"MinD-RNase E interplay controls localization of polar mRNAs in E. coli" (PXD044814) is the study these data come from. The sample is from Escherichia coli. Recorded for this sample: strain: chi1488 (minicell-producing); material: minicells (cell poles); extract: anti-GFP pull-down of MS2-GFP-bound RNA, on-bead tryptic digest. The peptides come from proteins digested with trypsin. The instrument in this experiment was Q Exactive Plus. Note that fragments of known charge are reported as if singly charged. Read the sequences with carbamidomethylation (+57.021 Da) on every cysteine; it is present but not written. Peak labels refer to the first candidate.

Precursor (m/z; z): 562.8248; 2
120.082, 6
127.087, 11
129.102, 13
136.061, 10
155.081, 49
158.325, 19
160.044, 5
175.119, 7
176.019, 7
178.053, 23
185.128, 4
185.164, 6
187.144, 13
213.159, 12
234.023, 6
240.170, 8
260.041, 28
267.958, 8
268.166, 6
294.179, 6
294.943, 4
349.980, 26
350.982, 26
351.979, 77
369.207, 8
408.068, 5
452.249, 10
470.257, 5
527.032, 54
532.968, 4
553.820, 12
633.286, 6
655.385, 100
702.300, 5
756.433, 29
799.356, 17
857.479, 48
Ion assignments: 175.12 y1 +R | 655.39 y7 | 756.43 y8 +T | 857.48 y9 +T | 155.08 b2 +GP | 268.17 b3 +L | 369.21 b4 +T | 470.26 b5 +T | 452.25 b5-18 | 127.09 a2 | 240.17 a3 | 553.82 parent-18^2
First choice: GPLTTPVGGGIR
Assignment confidence: 90%
Mods: none; Calculated mass: 1123.6350 Da; Precursor error: +0.1 ppm; Bond coverage: 5 of 11; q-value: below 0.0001; Protein: Isocitrate dehydrogenase [NADP] (icd, P08200); Protein positions: 101-112; Neutral mass: 1123.635 Da; Order taken from the database: G1-P2, P6-I11